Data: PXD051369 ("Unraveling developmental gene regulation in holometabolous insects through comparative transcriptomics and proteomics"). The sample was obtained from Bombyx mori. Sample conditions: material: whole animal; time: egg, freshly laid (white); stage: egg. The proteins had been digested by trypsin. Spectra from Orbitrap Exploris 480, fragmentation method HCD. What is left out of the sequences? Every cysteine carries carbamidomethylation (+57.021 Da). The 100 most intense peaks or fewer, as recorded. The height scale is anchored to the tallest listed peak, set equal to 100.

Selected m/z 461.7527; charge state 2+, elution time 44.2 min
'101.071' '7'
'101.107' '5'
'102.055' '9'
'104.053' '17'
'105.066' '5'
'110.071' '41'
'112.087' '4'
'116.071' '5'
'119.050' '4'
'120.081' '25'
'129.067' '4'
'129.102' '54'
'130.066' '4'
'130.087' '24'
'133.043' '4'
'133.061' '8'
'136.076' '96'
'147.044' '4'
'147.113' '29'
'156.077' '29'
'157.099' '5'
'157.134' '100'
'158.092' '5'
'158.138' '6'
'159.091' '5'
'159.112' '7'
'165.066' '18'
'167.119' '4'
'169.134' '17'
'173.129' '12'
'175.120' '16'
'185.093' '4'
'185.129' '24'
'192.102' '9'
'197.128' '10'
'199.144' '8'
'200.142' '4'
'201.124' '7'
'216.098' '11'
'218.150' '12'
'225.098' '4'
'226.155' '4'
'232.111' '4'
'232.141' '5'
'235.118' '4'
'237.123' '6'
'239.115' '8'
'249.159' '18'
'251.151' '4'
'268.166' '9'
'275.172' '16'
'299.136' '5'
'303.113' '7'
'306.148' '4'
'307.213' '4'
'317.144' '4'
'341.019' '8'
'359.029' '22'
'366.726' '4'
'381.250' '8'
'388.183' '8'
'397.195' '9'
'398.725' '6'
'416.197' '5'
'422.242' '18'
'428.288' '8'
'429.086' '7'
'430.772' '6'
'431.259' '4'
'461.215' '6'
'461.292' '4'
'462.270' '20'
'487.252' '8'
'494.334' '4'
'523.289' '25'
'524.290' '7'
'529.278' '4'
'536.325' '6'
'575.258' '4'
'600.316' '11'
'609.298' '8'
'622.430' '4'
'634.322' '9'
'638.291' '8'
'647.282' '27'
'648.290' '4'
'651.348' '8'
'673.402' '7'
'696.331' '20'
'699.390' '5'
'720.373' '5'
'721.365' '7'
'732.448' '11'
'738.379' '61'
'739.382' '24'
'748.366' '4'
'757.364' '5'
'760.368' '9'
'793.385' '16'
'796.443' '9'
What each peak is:
ion	m/z
y1	147.113
y2	218.150
y3	275.172
y4	422.242
y5	523.289
y6	651.348
y7	738.379
b2	185.129
y1-H2O	129.102
y1-NH3	130.087
y2-H2O	200.142
y2-NH3	201.124
y6-NH3	634.322
y7-H2O	720.373
b2-H2O	167.119
a2	157.134
internal SQT-H2O	299.136
internal TFG	306.148
internal SQT	317.144
immonium Q	101.071
immonium K	101.107
immonium F	120.081
a2 iso1	158.138
y5 iso1	524.290
y7 iso1	739.382
Rank 1: ALSQTFGAK
Match probability: 0.99
Modifications: none | Chemical formula: C41H67N11O13 | Calculated mass: 921.4920 Da | Error: -1.2 ppm | Share of listed intensity explained: 40% | Cleavages seen: 7 of 8 | Protein: UBX domain-containing protein 1 (A0A8R2AV76) | Residues: 255-263 | Taxon: Bombyx mori | Observed mass: 921.491 Da